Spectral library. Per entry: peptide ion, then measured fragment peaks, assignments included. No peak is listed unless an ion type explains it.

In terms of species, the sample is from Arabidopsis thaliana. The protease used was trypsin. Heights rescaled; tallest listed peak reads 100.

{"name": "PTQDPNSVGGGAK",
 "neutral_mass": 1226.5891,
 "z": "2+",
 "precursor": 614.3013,
 "mz": [147.113, 171.113, 181.097, 199.107, 212.103, 230.113, 244.092, 281.126, 299.135, 309.154, 327.167, 332.194, 345.140, 389.213, 393.710, 442.193, 488.283, 506.242, 575.314, 672.338, 689.358, 786.410, 901.435, 1012.461, 1029.499, 1130.538],
 "intensity": [3, 17, 2, 11, 3, 5, 8, 1, 2, 12, 6, 6, 7, 23, 6, 28, 9, 3, 12, 3, 6, 100, 37, 19, 19, 24],
 "ann": ["y1+", "a2+", "b2-H2O+", "b2+", "int. PN", "int. TQ", "int. QD", "int. PNS-H2O", "int. PNS", "b3-H2O+", "b3+", "y4+", "int. TQD", "y5+", "y9++", "b4+", "y6+", "y11-H2O++", "y7+", "y8-NH3+", "y8+", "y9+", "y10+", "y11-NH3+", "y11+", "y12+"]}
Estimated confidence: very high

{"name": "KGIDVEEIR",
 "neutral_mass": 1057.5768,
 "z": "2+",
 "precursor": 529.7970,
 "mz": [143.118, 169.098, 171.113, 175.119, 288.202, 299.209, 414.236, 521.282, 546.289, 645.358, 760.384, 873.457, 930.495],
 "intensity": [4, 9, 5, 8, 25, 6, 6, 34, 8, 23, 41, 20, 100],
 "ann": ["int. GI-CO", "b2-NH3+", "int. GI", "y1+", "y2+", "b3+", "b4+", "parent-NH3++", "y4+", "y5+", "y6+", "y7+", "y8+"]}
Estimated confidence: very high

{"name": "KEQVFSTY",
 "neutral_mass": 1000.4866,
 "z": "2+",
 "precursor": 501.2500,
 "mz": [182.081, 240.135, 258.146, 265.118, 283.126, 357.180, 368.193, 375.204, 386.203, 485.271, 504.247, 604.347, 632.342, 701.358, 820.414],
 "intensity": [100, 12, 11, 15, 59, 18, 24, 10, 20, 49, 11, 16, 34, 25, 26],
 "ann": ["y1+", "b2-H2O+", "b2+", "y2-H2O+", "y2+", "int. EQV", "b3-H2O+", "int. QVF", "b3+", "b4+", "int. EQVF", "a5+", "b5+", "b6-H2O+", "b7+"]}
Estimated confidence: very high

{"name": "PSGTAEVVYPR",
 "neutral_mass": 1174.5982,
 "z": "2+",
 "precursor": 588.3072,
 "mz": [157.099, 167.081, 175.118, 185.089, 224.102, 242.113, 255.145, 272.170, 325.149, 343.161, 396.185, 435.233, 534.301, 543.242, 633.370, 642.302, 762.412, 833.451, 934.493, 991.519, 1060.542, 1078.546],
 "intensity": [18, 4, 8, 14, 9, 3, 7, 11, 4, 4, 3, 10, 21, 3, 24, 3, 34, 32, 13, 58, 5, 100],
 "ann": ["a2+", "b2-H2O+", "y1+", "b2+", "b3-H2O+", "b3+", "y2-NH3+", "y2+", "b4-H2O+", "b4+", "b5-H2O+", "y3+", "y4+", "b6+", "y5+", "b7+", "y6+", "y7+", "y8+", "y9+", "y10-H2O+", "y10+"]}
Estimated confidence: very high

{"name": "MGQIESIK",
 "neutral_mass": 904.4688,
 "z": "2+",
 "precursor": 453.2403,
 "mz": [147.112, 161.074, 173.127, 186.087, 189.069, 201.121, 215.139, 217.081, 243.133, 260.196, 289.131, 299.169, 312.153, 317.127, 330.163, 347.227, 350.205, 458.258, 476.270, 571.338, 589.352, 700.383, 717.410, 757.407, 774.432],
 "intensity": [14, 3, 5, 9, 9, 1, 2, 3, 2, 7, 2, 3, 3, 8, 3, 21, 3, 7, 20, 2, 26, 11, 12, 7, 100],
 "ann": ["y1+", "a2+", "int. SI-CO", "int. GQ", "b2+", "int. SI", "int. IE-CO", "int. ES", "int. IE", "y2+", "a3+", "int. GQI", "int. IES-H2O", "b3+", "int. IES", "y3+", "y6-H2O++", "y4-H2O+", "y4+", "y5-H2O+", "y5+", "y6-NH3+", "y6+", "y7-NH3+", "y7+"]}
Estimated confidence: very high